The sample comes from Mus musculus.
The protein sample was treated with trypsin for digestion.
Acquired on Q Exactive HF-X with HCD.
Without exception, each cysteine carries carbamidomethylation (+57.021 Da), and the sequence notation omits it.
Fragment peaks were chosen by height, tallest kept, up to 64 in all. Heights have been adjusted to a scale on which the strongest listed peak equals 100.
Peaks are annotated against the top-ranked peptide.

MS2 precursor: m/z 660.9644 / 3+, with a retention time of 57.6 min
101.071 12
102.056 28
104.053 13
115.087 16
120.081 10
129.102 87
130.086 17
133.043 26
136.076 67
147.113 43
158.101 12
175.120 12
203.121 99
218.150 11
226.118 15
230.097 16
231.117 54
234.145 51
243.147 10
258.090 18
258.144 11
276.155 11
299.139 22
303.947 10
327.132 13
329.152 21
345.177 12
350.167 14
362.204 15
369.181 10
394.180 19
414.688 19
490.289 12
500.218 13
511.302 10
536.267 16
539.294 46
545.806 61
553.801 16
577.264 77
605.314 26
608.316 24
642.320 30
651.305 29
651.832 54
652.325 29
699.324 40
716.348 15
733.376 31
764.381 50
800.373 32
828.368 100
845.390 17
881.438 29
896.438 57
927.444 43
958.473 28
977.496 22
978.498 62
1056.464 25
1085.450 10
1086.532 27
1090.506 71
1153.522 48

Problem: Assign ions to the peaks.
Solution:
y1	147.11
y2	276.16
y4	490.29
y5	605.31
y6	733.38
y7	896.44
y8	1056.46
y9	1153.52
y9²⁺	577.26
b5	539.29
b6	699.32
b6²⁺	350.17
b7	828.37
b7²⁺	414.69
b9	1085.45
y1-H2O	129.10
y1-NH3	130.09
y2-H2O	258.14
y6-NH3	716.35
a5	511.30
a7	800.37
int(PLCE)	500.22
imm. Q	101.07
imm. E	102.06
imm. C(cam)	133.04
imm. Y	136.08

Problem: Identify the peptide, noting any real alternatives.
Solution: DGRPLCEPCYQDTLEK - confident

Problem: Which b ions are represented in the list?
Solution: b5, b6, b7 and b9.

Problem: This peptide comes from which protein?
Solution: Filamin-binding LIM protein 1 (Fblim1, Q71FD7), residues 229 to 244.

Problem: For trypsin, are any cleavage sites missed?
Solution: None.